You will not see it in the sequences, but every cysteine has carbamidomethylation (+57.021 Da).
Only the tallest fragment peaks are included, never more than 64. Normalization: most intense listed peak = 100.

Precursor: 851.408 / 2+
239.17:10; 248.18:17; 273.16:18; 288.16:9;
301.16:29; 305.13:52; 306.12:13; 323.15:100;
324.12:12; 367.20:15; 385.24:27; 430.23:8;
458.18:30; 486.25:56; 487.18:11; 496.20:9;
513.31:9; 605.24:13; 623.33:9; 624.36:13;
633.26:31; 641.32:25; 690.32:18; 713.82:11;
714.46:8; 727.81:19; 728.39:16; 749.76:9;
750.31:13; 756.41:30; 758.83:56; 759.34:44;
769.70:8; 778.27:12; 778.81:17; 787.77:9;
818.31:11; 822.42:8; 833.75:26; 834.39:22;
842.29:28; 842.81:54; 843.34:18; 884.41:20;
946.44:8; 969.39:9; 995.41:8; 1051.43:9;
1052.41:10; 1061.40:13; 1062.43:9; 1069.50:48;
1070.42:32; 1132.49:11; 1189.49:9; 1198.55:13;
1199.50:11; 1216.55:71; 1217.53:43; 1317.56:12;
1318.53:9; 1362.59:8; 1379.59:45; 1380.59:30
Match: GQHYFGQKDQQHTK
Confidence: very strong, 99%
Calculated monoisotopic mass: 1700.8019 Da; Matched intensity: 72%; Protein: Semenogelin-2 (SEMG2, Q02383); Residues: 45-58; Measured neutral mass: 1700.801 Da
Fragment matches: 323.15 = b3, 1216.55 = y10, 486.25 = b4, 758.83 = y12++, 842.81 = p-H2O++, 305.13 = b3-H2O, 1069.50 = y9, 1379.59 = y11, 1217.53 = y10 iso1, 1070.42 = y9 iso1, 633.26 = b5, 1380.59 = y11 iso1, 756.41 = y6, 458.18 = a4, 385.24 = y3, 641.32 = y5, 884.41 = y7, 727.81 = b12++, 690.32 = b6, 248.18 = y2, 367.20 = y3-H2O, 624.36 = y5-NH3, 1061.40 = b9, 605.24 = a5, 1198.55 = y10-H2O, 1317.56 = b11, 1199.50 = y10-H2O iso1, 487.18 = b4 iso1, 818.31 = b7, 623.33 = y5-H2O, 1318.53 = b11 iso1, 496.20 = y4-NH3, 1062.43 = b9 iso1, 1189.49 = b10, 513.31 = y4, 1362.59 = y11-NH3, 946.44 = b8, 995.41 = y8-NH3

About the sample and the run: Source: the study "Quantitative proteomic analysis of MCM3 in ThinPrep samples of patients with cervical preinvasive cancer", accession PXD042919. The material is from Homo sapiens. Experimental condition: material: cervical cytology cells (ThinPrep liquid-based sample); method: Orbitrap Fusion Lumos, DDA. Enzymatic digestion was performed using trypsin. Fragments were measured at unit resolution, so match them within 0.5 m/z.